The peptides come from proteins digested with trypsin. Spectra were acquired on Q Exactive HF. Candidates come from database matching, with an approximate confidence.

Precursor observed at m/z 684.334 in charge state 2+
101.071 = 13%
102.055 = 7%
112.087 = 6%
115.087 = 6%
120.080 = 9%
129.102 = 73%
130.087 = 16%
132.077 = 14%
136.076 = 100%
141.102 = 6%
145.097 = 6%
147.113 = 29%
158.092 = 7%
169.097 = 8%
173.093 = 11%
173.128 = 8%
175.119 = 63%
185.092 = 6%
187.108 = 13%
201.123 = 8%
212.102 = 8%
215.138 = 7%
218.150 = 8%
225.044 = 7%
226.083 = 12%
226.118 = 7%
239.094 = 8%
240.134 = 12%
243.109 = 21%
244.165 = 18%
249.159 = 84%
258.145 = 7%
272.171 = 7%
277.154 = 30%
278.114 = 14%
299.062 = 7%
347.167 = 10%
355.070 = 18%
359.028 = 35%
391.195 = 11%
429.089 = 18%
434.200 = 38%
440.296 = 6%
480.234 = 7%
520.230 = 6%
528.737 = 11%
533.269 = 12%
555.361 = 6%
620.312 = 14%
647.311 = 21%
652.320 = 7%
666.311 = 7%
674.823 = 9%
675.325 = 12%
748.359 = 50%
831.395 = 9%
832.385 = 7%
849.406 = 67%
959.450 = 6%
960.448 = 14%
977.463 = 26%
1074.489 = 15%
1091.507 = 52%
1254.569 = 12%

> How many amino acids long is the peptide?
It contains 12 residues.

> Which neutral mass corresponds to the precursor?
Subtract 1.00728 from the m/z and multiply the result by 2: 1366.653 Da.

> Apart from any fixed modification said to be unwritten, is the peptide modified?
Negative.

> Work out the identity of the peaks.
175.119 = y1 | 347.167 = y3 | 434.200 = y4 | 533.269 = y5 | 647.311 = y6 | 748.359 = y7 | 849.406 = y8 | 977.463 = y9 | 1091.507 = y10 | 1254.569 = y11 | 277.154 = b2 | 391.195 = b3 | 158.092 = y1-NH3 | 831.395 = y8-H2O | 832.385 = y8-NH3 | 959.450 = y9-H2O | 480.234 = y9-H2O^2 | 1074.489 = y10-NH3 | 249.159 = a2 | 675.325 = p-H2O^2 | 169.097 = VS-H2O internal | 187.108 = VS internal | 243.109 = NQ internal | 278.114 = YN internal | 101.071 = imm(Q) | 112.087 = imm(R-NH3) | 136.076 = imm(Y)

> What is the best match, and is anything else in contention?
IYNQTTNVSGDR [99%]

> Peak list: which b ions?
b2 and b3.

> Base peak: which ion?
m/z 136.076 corresponds to imm(Y), i.e. the immonium ion of tyrosine.

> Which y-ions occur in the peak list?
y1, y3, y4, y5, y6, y7, y8, y9, y10 and y11.